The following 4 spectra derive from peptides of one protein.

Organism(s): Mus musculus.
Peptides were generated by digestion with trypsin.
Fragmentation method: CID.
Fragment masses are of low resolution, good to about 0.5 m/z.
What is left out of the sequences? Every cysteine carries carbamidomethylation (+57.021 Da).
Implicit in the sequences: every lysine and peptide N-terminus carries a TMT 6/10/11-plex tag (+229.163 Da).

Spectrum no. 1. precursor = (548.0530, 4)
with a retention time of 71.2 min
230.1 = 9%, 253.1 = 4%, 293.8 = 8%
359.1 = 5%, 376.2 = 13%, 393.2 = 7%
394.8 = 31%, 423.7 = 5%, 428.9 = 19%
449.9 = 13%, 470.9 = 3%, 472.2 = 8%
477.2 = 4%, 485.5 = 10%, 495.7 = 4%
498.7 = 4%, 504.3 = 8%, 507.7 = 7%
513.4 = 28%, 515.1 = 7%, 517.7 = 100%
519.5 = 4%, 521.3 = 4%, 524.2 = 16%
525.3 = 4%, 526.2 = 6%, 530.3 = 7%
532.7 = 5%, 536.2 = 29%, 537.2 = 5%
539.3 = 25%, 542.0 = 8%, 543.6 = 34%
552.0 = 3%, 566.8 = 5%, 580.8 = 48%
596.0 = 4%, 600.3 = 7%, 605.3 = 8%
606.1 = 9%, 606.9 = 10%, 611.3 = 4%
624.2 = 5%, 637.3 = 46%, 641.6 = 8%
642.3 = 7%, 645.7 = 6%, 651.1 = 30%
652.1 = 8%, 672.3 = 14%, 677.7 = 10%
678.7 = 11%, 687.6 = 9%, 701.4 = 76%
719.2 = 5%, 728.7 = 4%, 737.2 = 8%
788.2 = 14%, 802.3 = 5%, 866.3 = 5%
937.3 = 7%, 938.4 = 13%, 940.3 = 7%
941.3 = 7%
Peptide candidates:
- RAEFLGSGLLQHDCK, probability 99%
Assigned peaks: b11++ (701.4) | b9++ (580.8) | b10++ (637.3) | prec-H2O++++ (543.6) | y4++ (394.8) | y3+ (651.1) | y2+ (536.2) | b8++ (524.2) | y10++ (672.3) | y4+ (788.2) | y1+ (376.2) | b14+++ (605.3) | y3+ M+1 (652.1) | y8++ (600.3) | y2+ M+1 (537.2) | y12++ (802.3) | y1-NH3+ (359.1) | b7++ (495.7)

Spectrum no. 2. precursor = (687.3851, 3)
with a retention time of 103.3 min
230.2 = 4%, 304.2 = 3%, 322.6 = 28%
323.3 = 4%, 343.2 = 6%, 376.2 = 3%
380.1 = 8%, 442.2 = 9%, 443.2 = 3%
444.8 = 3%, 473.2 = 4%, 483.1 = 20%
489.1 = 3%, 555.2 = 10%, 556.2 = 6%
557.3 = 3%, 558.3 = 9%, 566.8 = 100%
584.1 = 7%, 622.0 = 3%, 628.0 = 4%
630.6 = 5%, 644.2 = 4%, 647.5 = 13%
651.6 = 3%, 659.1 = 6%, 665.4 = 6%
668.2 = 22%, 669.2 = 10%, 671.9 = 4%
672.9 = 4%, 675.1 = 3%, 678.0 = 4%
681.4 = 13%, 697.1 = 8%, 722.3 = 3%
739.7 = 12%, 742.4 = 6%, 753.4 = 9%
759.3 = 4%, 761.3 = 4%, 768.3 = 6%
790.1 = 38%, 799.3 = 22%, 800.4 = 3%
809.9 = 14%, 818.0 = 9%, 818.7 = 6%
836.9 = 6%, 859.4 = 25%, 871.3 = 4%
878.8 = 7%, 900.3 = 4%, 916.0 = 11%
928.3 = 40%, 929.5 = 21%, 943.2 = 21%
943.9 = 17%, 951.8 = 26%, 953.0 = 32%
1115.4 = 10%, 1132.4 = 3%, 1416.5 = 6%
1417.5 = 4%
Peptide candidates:
- LVILMEPFEDALRER, probability 99%
Assigned peaks: y9++ (566.8) | b6+ (928.3) | y5++ (322.6) | y14++ (859.4) | b5+ (799.3) | b4+ (668.2) | b6+ M+1 (929.5) | b14++ (943.2) | y13++ (809.9) | prec-H2O+++ (681.4) | b4+ M+1 (669.2) | y9-NH3+ (1115.4) | b3+ (555.2) | y12++ (753.4) | b2+ (442.2) | y6++ (380.1) | b13++ (878.8) | b10+ (1416.5) | b1+ (343.2) | y6+ (759.3) | y7-NH3+ (871.3) | y5+ (644.2) | b10+ M+1 (1417.5) | b5+ M+1 (800.4) | y9+ (1132.4) | b2+ M+1 (443.2) | y7++ (444.8)

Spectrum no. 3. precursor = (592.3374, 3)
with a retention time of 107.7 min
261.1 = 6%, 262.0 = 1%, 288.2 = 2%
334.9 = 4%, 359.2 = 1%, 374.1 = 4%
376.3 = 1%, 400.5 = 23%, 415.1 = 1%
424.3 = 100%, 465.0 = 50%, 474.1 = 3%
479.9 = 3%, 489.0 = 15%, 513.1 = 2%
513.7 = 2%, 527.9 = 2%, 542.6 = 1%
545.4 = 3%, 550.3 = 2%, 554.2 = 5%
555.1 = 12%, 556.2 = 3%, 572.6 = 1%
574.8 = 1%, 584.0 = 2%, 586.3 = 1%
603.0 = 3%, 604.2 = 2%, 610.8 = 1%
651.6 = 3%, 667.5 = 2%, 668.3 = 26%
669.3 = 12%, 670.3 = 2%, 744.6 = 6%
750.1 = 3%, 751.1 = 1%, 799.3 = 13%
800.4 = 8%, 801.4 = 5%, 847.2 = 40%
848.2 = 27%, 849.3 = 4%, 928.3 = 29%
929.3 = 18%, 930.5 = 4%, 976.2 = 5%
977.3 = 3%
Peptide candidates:
- LVILMEPFEDALR, probability 99%
Assigned peaks: y7++ (424.3) | b6++ (465.0) | y7+ (847.2) | b6+ (928.3) | y7+ M+1 (848.2) | b4+ (668.3) | b6+ M+1 (929.3) | y8++ (489.0) | b5+ (799.3) | b4+ M+1 (669.3) | b3+ (555.1) | b5+ M+1 (800.4) | y9++ (554.2) | y8+ (976.2) | y4+ (474.1) | y6+ (750.1) | y5+ (603.0) | b3+ M+1 (556.2) | y8+ M+1 (977.3) | y5+ M+1 (604.2) | y6+ M+1 (751.1)

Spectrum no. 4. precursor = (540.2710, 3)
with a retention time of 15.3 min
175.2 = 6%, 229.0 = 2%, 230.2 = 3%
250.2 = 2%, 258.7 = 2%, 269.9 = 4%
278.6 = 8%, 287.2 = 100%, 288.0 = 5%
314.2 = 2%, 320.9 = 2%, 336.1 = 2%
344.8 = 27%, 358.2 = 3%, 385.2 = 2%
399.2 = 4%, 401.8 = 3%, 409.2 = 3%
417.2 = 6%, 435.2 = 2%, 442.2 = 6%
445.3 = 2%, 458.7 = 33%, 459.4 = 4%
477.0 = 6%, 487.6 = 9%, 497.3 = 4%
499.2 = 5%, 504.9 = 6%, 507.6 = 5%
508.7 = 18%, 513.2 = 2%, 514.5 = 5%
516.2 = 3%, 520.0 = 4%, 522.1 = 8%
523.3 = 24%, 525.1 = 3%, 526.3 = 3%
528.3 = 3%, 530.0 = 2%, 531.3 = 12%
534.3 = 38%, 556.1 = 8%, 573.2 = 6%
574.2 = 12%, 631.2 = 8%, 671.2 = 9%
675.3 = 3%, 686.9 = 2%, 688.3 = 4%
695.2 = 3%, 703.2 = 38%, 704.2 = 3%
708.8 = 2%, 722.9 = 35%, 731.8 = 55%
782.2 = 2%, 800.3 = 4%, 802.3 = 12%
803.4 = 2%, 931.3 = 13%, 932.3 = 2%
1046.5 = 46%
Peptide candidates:
- QSEEVEDGGGARR, probability 99%
Assigned peaks: y6++ (287.2) | b7+ (1046.5) | b4+ (703.2) | prec-H2O+++ (534.3) | b12++ (722.9) | y9++ (458.7) | y7++ (344.8) | y10++ (523.3) | b6+ (931.3) | b5+ (802.3) | b3+ (574.2) | y7-NH3+ (671.2) | b3-H2O+ or y6-NH3+ (556.1) | y12++ (631.2) | a2+ (417.2) | y6+ (573.2) | y5-NH3+ (499.2) | y8-NH3+ (800.3) | y7+ (688.3) | b1+ (358.2) | b4+ M+1 (704.2) | y5+ (516.2) | y8++ (409.2) | a4+ (675.3) | y3-NH3+ (385.2) | b2+ (445.3) | b5+ M+1 (803.4) | b6+ M+1 (932.3)

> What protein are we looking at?
Long-chain-fatty-acid--CoA ligase 6 (Acsl6, Q91WC3).

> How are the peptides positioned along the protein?
QSEEVEDGGGARR (60-72), RAEFLGSGLLQHDCK (129-143), LVILMEPFEDALR (223-235), LVILMEPFEDALRER (223-237).

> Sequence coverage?
6%, that is 43 of 697 residues.